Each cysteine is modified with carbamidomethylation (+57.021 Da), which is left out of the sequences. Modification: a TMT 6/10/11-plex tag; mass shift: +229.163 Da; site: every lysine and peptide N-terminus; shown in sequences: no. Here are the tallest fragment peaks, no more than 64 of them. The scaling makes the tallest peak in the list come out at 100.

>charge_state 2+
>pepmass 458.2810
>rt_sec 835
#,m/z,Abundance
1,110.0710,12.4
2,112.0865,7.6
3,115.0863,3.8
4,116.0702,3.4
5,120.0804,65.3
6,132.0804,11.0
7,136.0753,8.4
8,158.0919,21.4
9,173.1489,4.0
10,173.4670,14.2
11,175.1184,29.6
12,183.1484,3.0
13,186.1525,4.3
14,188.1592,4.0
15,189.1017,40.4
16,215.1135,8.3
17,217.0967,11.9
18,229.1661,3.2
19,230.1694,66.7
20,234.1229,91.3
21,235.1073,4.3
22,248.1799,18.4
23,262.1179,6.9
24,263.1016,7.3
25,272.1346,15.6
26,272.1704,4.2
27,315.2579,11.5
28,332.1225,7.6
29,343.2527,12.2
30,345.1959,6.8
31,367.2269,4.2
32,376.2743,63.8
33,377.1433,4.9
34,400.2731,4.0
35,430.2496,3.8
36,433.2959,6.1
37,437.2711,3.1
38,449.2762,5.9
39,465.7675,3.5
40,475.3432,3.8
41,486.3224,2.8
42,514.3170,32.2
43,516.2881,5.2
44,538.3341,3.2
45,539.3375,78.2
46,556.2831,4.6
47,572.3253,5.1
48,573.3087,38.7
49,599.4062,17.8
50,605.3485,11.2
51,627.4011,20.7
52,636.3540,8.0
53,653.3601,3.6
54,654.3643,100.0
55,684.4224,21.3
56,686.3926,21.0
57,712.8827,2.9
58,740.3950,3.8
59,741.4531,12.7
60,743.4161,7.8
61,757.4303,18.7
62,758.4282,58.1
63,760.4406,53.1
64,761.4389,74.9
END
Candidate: IGGGIGGR [0.60] / LGGGLGGR [0.35]
Measured neutral mass: 914.547 Da
Interpreted peaks under the best match:
175.1184  y(1) +R
516.2881  y(6)
573.3087  y(7) +G
343.2527  b(1) +I
400.2731  b(2) +G
514.3170  b(4) +GG
627.4011  b(5) +I
684.4224  b(6) +G
158.0919  y(1)-NH3
215.1135  y(2)-NH3
272.1346  y(3)-NH3
556.2831  y(7)-NH3
315.2579  a(1)
486.3224  a(4)
599.4062  a(5)
449.2762  precursor-H2O++
112.0865  imm(R-NH3)
230.1694  cleaved tag

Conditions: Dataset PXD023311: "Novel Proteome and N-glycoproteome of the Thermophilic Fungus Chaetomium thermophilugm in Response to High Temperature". The sample comes from Thermochaetoides thermophila. The digestion used trypsin. Instrument = Q Exactive Plus; fragmentation = HCD.